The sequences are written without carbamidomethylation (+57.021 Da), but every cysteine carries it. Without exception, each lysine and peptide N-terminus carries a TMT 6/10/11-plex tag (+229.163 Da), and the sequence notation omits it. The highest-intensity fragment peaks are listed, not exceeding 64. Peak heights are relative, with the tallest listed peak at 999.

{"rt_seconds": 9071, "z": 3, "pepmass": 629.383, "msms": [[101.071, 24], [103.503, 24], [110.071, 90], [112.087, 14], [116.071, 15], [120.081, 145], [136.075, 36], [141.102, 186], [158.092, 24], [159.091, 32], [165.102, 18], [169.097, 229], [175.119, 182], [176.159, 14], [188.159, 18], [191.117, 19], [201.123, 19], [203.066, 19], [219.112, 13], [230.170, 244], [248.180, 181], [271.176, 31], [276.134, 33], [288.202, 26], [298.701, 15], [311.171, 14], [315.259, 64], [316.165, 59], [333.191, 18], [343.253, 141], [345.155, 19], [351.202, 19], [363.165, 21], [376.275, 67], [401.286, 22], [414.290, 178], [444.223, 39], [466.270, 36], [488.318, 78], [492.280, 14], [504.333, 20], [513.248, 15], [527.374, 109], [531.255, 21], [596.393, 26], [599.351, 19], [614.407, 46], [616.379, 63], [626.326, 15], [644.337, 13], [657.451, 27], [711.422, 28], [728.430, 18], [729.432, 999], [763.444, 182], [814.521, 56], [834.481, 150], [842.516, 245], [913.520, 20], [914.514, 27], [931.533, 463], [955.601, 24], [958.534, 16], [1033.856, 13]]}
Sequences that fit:
1. IALSDLIPAFQSLLR - secure
Mods: only the fixed ones | Calculated mass: 1885.1240 Da | Matched intensity: 86% | Bond coverage: 14 of 14 | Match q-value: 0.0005 | Precursor neutral mass: 1885.127 Da
Matched peaks:
ion	m/z
imm. Q	101.071
imm. R-17	112.087
imm. F	120.081
internal PA-28	141.102
y1-17	158.092
internal PA	169.097
y1	175.119
internal AF-28	191.117
internal LS	201.123
internal SD	203.066
internal AF	219.112
whole tag	230.170
y2-17	271.176
internal FQ	276.134
y2	288.202
a1	315.259
internal PAF	316.165
b1	343.253
internal FQS-18	345.155
internal FQS	363.165
y3	401.286
b2	414.290
internal PAFQ	444.223
y8^2	466.270
y4	488.318
b3	527.374
internal PAFQS	531.255
b4-18	596.393
y5-17	599.351
b4	614.407
y5	616.379
internal PAFQSL	644.337
b5-18	711.422
b5	729.432
y6	763.444
a6	814.521
y7	834.481
b6	842.516
y8-18	913.520
y8-17	914.514
y8	931.533
b7	955.601

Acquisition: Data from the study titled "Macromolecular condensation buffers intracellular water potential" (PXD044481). Organism: Mus musculus. Sample details: material: primary lung fibroblasts; tmt channels: control, hypoosmotic, hyperosmotic, low temperature, high temperature (duplicates) mixed in one run. enzyme=trypsin. Instrument: Q Exactive, HCD.